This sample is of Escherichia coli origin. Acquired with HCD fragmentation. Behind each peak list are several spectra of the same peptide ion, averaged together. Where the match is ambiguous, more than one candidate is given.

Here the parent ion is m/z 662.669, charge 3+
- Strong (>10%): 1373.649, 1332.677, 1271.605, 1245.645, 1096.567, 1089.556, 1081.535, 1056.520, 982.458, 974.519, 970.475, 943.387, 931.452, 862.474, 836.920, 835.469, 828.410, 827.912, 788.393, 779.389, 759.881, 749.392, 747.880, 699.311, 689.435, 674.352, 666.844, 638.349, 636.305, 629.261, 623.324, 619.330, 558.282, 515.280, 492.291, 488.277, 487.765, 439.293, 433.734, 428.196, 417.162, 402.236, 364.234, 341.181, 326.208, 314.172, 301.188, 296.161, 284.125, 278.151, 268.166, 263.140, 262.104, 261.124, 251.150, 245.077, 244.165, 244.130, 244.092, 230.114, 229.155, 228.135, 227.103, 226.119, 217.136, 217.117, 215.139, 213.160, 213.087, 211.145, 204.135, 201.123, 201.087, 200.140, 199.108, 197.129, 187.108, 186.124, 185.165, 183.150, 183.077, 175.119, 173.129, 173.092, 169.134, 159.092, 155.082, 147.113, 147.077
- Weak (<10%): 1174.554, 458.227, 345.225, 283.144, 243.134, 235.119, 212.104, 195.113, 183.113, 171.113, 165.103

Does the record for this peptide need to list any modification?
Nope.

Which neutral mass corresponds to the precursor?
1984.985 Da. Working: subtract the proton mass 1.00728 from the m/z, then multiply by 3.

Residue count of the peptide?
It contains 19 residues.

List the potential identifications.
EALPGWSGVDSTRLDTPGK 99%

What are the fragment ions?
y1 147.113; y2 204.135; y3 301.188; y4 402.236; y9 974.519; y9^2+ 487.765; y10 1089.556; y12 1245.645; y12^2+ 623.324; y13 1332.677; y13^2+ 666.844; y14^2+ 759.881; y15^2+ 788.393; y16^2+ 836.920; y16^3+ 558.282; b2 201.087; b3 314.172; y2-18 186.124; y2-17 187.108; y15-18^2+ 779.389; y16-18^2+ 827.912; y16-17^2+ 828.410; b2-18 183.077; b3-18 296.161; a2 173.092; internal SGV-18 226.119; internal SGV 244.130; internal LPG 268.166; internal PGWS 428.196; Imm-W 159.092